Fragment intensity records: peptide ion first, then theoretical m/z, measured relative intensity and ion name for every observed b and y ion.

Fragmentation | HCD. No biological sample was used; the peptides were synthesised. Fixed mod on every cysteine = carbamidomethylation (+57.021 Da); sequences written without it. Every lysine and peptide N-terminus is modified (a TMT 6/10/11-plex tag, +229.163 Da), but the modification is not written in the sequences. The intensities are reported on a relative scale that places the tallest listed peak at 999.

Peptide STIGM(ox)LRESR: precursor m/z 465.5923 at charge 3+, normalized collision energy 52
(588.355,300) = b4
(531.334,130) = b3
(418.250,999) = b2
(391.194,300) = y3
(330.693,150) = y5++
(317.202,639) = b1
(274.151,40) = y4++
(262.151,929) = y2
(175.119,599) = y1

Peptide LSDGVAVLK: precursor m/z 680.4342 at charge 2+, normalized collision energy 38
(1017.614,280) = y8
(984.593,220) = b8
(930.582,110) = y7
(871.509,430) = b7
(815.555,589) = y6
(772.440,509) = b6
(758.534,80) = y5
(701.403,400) = b5
(659.465,490) = y4
(602.335,280) = b4
(588.428,320) = y3
(545.313,999) = b3
(489.360,549) = y2
(430.286,200) = b2
(376.276,939) = y1
(343.254,549) = b1

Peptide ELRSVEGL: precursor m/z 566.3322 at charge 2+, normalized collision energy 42
(943.541,58) = b6
(773.452,884) = y7
(715.430,38) = b4
(660.367,480) = y6
(628.398,58) = b3
(504.266,19) = y5
(500.785,230) = b7++
(472.274,922) = b6++
(407.753,192) = b5++
(359.213,999) = b1
(358.219,384) = b4++
(318.166,77) = y3
(189.123,615) = y2
(132.102,692) = y1

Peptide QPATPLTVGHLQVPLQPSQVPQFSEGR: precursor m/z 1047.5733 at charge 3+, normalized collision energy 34
(1910.013,33) = y17
(1796.929,55) = y16
(1668.870,122) = y15
(1569.802,999) = y14
(1359.665,100) = y12
(1231.607,721) = y11
(1134.554,55) = y10
(1094.641,777) = b9
(1037.619,200) = b8
(955.557,44) = b16++
(938.551,244) = b7
(919.463,89) = y8
(837.503,189) = b6
(820.395,444) = y7
(786.459,189) = b13++
(736.925,577) = b12++
(724.419,44) = b5
(672.896,322) = b11++
(627.366,544) = b4
(616.353,621) = b10++
(526.319,133) = b3
(448.215,55) = y4
(358.229,677) = b1
(232.140,100) = y2
(224.611,22) = y4++
(175.119,111) = y1
(120.081,22) = immonium F

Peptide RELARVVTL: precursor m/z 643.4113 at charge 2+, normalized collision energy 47
(900.551,309) = y8
(771.509,285) = y7
(699.435,428) = b4
(658.425,285) = y6
(628.398,119) = b3
(577.864,166) = b8++
(527.340,143) = b7++
(515.314,143) = b2
(477.806,95) = b6++
(428.272,999) = b5++
(386.271,428) = b1
(350.221,143) = b4++
(233.150,666) = y2
(132.102,309) = y1